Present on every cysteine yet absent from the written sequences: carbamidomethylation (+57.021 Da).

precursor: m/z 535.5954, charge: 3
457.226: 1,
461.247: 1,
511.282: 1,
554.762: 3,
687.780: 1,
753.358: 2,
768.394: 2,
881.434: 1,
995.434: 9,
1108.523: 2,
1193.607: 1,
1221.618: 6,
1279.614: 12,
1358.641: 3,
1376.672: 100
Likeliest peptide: VEPGERPDVDELIH [tentative, 60%]
What each peak is: y4 at 511.282, y11 at 1279.614, y12 at 1376.672, y13²⁺ at 753.358, int. VDEL at 457.226

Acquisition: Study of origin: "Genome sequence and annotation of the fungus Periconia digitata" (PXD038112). The sample originates from Periconia digitata. The sample: strain: Y3 (CNCM I-4278); material: mycelium. Proteolysis: trypsin. Recorded on timsTOF Pro.